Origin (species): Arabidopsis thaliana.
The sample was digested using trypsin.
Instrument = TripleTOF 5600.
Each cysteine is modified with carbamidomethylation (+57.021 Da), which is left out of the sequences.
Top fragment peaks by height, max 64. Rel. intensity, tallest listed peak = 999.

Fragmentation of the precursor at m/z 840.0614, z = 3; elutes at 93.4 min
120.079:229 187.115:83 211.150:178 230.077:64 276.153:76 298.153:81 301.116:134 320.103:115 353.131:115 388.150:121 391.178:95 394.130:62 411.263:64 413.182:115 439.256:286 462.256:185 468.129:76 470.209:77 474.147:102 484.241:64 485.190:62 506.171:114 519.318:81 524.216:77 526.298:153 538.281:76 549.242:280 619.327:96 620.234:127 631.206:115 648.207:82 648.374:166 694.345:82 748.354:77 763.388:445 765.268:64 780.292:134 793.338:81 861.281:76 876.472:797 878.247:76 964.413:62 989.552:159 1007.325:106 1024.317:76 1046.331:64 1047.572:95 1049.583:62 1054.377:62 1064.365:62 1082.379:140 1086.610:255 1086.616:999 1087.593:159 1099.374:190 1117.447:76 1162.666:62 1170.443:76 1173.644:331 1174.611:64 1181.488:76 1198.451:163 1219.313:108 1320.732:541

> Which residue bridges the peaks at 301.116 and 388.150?
A residue mass of 87.032, that of serine (S), matches the observed gap of 87.034.

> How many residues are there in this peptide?
Residue count: 23.

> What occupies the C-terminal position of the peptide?
It is lysine (K).

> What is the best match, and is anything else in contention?
ANDSYNDDM[Oxidation]GVFSPIIDVSSVEK
Conf.: 0.99
Close rivals: -

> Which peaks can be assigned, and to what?
- 276.15: y2
- 462.26: y4
- 763.39: y7
- 876.47: y8
- 989.55: y9
- 1086.61: y10
- 1173.64: y11
- 1320.73: y12
- 301.12: b3
- 388.15: b4
- 780.29: b7
- 1099.37: b10
- 1198.45: b11
- 1170.44: a11
- 411.26: int SPII
- 439.26: int PIID
- 120.08: Imm-F

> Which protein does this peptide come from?
Protein NEDD1 (NEDD1, B3H5K9), residues 403 to 425 (not unique: other genes encoding it, 2).